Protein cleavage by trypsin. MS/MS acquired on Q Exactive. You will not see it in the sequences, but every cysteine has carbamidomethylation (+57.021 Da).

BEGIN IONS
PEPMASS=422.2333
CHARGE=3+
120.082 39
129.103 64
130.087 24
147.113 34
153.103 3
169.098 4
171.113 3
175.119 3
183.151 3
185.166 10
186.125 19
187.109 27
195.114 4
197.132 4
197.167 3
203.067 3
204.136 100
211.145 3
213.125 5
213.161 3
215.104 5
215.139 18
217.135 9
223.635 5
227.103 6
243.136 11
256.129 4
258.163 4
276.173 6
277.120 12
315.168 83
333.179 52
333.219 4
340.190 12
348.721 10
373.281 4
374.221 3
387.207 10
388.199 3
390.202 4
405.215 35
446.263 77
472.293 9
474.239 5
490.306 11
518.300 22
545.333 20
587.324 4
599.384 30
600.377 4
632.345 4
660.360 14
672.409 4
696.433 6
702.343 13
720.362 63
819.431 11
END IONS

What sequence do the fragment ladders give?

Neutral precursor mass: 1263.678 Da, from m/z 422.2333 at charge 3+.

From the C-terminus, the y series, with water plus one proton (19.018) as its origin:
y1 147.113: +128.095 = K
y2 204.136: +57.023 = G
y3 333.179: +129.043 = E
y4 446.263: +113.084 = L/I
y5 545.333: +99.070 = V
y6 660.360: +115.027 = D
Gap between the last y ion and the whole peptide (MH+): 604.33 = a stretch of undetermined residues

b series, read from the N-terminus, starting from a proton (1.007):
b2 276.173: +275.166 = a gap, perhaps F + K
b3 405.215: +129.042 = E
b4 518.300: +113.085 = L/I
b6 720.362: +202.062 = a gap, perhaps A + M, or D + S
b7 819.431: +99.069 = V

Joining the ladders at b 518.300 and y 660.360: 87.03 = S

Partial sequence: [275.166]ELSDVLEGK. L = Leu or Ile.

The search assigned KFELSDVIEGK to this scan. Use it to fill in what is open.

275.166 = KF (calculated 275.163)
Total: 1263.671 Da calculated, 1263.678 Da from the precursor.

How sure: secure, 99%
Peak assignments: y2 = 204.136, y3-H2O = 315.168, y4 = 446.263, y1-H2O = 129.103, b6 = 720.362, y3 = 333.179, imm F = 120.082, b3 = 405.215, y1 = 147.113, y2-NH3 = 187.109, y1-NH3 = 130.087, b4 = 518.300, y5 = 545.333, y2-H2O = 186.125, internal EL-CO = 215.139, y6 = 660.360, b6-H2O = 702.343, internal FE = 277.120, internal EL = 243.136, a4 = 490.306, b7 = 819.431, internal VI-CO = 185.166, b3-H2O = 387.207, b2 = 276.173, y4++ = 223.635, internal DV = 215.104, b5-H2O = 587.324, internal FEL = 390.202, b2-H2O = 258.163, internal VI = 213.161, internal SD = 203.067